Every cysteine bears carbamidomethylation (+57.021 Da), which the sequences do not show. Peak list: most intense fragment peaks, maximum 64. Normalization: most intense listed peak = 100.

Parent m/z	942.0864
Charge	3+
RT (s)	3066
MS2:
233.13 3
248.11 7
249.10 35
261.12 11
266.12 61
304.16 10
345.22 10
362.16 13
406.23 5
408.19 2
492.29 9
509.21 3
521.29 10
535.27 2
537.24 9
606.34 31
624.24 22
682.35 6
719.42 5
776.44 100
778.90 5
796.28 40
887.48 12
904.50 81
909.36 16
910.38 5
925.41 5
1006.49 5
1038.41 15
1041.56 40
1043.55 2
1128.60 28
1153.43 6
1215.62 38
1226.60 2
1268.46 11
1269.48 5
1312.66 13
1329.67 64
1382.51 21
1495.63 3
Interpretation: HQNEDGDLEDDNINSSHQGINFAVR - high, 99%
Chemical formula: C115H174N38O46
Monoisotopic mass: 2823.2444 Da
Explained intensity: 91%
Bond coverage: 19 of 24
Ion assignments:
345.22	y3 +AVR
492.29	y4 +F
606.34	y5 +N
719.42	y6 +I
776.44	y7 +G
904.50	y8 +Q
1041.56	y9 +H
521.29	y9++
1128.60	y10 +S
1215.62	y11 +S
1329.67	y12 +N
778.90	y14++ +NI
266.12	b2 +HQ
509.21	b4 +NE
624.24	b5 +D
796.28	b7 +GD
909.36	b8 +L
1038.41	b9 +E
1153.43	b10 +D
1268.46	b11 +D
1382.51	b12 +N
887.48	y8-NH3
1312.66	y12-NH3
1006.49	y18-NH3++
248.11	b2-H2O
249.10	b2-NH3
362.16	b3-H2O

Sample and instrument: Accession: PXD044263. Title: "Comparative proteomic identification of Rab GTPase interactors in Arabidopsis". The sample is from Arabidopsis thaliana. Conditions of this sample: strain: Col-0; material: roots; treatment: naphthyl acetic acid; dose: 5 µM; time: 3 days after treatment (17 days growth); medium: 0.3x Murashige and Skoog, 1% sucrose, liquid; extract: anti-GFP co-immunoprecipitation of crosslinked microsomes. The protease used was trypsin. Instrument = Q Exactive.